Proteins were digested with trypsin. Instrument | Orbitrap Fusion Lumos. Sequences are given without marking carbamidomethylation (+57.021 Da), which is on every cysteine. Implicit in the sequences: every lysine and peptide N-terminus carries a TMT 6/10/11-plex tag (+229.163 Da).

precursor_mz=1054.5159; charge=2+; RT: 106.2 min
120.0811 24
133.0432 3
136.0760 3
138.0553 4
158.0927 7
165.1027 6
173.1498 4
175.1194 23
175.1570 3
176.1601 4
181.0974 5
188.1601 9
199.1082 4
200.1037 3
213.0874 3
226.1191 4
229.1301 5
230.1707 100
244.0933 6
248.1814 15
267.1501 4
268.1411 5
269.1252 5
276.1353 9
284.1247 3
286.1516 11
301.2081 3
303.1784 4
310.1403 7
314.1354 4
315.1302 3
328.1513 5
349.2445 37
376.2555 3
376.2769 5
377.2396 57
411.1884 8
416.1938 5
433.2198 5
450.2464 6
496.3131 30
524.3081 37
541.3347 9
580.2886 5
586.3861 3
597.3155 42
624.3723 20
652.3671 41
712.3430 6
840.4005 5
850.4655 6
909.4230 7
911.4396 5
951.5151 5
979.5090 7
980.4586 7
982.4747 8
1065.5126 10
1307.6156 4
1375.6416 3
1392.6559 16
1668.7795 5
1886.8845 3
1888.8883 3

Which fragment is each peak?
175.1194 [y1], 303.1784 [y2], 450.2464 [y3], 597.3155 [y4], 712.3430 [y5], 840.4005 [y6], 911.4396 [y7], 982.4747 [y8], 377.2396 [b1], 524.3081 [b2], 652.3671 [b3], 850.4655 [b5], 979.5090 [b6], 158.0927 [y1-NH3], 286.1516 [y2-NH3], 433.2198 [y3-NH3], 580.2886 [y4-NH3], 1065.5126 [y9-CH4SO], 1392.6559 [y12-CH4SO], 349.2445 [a1], 496.3131 [a2], 624.3723 [a3], 951.5151 [a6], 181.0974 [internal-PT-H2O], 199.1082 [internal-PT], 200.1037 [internal-AQ], 226.1191 [internal-QP], 244.0933 [internal-QD], 276.1353 [internal-FQ], 310.1403 [internal-PTE-H2O], 315.1302 [internal-AQD], 328.1513 [internal-PTE], 120.0811 [F immonium], 230.1707 [intact tag]

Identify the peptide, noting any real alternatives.
FFQPTEM(ox)AAQDFFQR
Estimated probability: 0.98

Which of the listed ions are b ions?
b1, b2, b3, b5 and b6.